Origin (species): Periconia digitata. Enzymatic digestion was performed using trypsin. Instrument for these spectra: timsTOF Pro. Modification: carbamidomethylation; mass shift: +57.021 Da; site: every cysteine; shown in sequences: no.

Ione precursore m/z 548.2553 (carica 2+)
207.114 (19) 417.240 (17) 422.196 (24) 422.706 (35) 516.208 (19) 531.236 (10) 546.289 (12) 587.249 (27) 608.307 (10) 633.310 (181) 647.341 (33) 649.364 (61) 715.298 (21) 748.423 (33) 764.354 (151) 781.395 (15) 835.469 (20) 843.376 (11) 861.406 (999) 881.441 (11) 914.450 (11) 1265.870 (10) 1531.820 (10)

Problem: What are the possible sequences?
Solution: SFPMSEAAQK (confident)

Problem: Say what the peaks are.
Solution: a2 (207.11) | y4 (417.24) | y8-18^2+ (422.20) | int(PMSEA) (516.21) | y5 (546.29) | y6 (633.31) | y7 (764.35) | y8 (861.41)

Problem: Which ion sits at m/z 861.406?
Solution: m/z: 861.406 | Ion: y8 | Description: the last 8 residues (PMSEAAQK), charge 1+

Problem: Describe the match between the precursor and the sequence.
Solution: The theoretical m/z is 548.2606, which gives an error of -9.7 ppm.